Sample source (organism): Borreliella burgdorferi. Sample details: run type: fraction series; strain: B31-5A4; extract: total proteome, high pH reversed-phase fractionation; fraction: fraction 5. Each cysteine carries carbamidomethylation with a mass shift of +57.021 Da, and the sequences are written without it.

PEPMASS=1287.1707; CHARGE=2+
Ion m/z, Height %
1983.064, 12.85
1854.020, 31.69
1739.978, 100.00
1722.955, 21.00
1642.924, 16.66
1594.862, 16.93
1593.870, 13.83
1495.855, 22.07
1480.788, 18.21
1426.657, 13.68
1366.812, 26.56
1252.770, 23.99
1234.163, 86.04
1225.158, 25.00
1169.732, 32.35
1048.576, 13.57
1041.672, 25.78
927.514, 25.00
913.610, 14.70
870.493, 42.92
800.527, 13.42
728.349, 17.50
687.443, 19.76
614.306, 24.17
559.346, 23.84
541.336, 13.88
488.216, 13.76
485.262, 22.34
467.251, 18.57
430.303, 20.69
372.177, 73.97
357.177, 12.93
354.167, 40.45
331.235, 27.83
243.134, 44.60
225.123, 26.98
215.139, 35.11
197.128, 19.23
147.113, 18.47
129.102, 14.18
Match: not identified
Measured neutral mass: 2572.327 Da